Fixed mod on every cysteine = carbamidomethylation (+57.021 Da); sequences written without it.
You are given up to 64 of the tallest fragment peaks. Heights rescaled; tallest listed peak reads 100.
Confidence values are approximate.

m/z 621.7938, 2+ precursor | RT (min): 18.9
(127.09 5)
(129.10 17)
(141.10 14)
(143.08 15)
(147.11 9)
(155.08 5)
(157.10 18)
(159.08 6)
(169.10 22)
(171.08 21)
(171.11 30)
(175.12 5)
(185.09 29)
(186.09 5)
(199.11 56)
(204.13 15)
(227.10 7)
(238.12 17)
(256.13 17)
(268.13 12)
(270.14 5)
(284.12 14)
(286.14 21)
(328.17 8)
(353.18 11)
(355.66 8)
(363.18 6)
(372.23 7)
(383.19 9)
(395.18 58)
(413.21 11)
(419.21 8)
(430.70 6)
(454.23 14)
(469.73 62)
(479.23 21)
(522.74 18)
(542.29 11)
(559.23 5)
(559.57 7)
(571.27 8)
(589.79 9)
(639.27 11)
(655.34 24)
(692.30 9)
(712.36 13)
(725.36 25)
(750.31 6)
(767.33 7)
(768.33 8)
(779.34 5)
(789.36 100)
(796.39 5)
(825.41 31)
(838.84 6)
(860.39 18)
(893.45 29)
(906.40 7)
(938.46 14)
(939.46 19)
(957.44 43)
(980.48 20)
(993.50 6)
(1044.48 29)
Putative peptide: TPSPAPASDM(ox)PR (confidence 0.75); alternatively TPSPAPASDMP(ox)R (confidence 0.20)
From protein: Protein bassoon (BSN, Q9UPA5); Position in protein: 1508-1519; Taxon: Homo sapiens; Precursor neutral mass: 1241.573 Da
Annotation (first sequence): {"y7": 789.36, "y7²⁺": 395.18, "b2": 199.11, "y9": 957.44, "a2": 171.11, "int PS": 185.09, "y9-CH4SO": 893.45, "y10": 1044.48, "y7-CH4SO": 725.36, "int PA": 169.10, "y9²⁺": 479.23, "b3": 286.14, "y10-CH4SO": 980.48, "int PS-CO": 157.10, "y10²⁺": 522.74, "y8": 860.39, "int SPA": 256.13, "int SPA-H2O": 238.12, "int PA-CO": 141.10, "b5": 454.23, "b3-H2O": 268.13, "int PSPA": 353.18, "y6": 692.30, "b4": 383.19, "p-CH4SO²⁺": 589.79, "y3": 419.21, "y11²⁺": 571.27, "int AS": 159.08, "y7-CH4SO²⁺": 363.18, "y8²⁺": 430.70, "y8-CH4SO": 796.39, "y1": 175.12}

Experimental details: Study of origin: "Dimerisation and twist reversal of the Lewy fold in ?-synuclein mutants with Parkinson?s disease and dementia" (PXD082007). The analysed material came from Homo sapiens. Conditions of this sample: material: brain; extract: sarkosyl-insoluble fraction; clinical group: Parkinson's disease; method: label-free LC-MS/MS, Q Exactive Plus. Proteolysis was carried out with trypsin. Tandem mass spectra were obtained by HCD.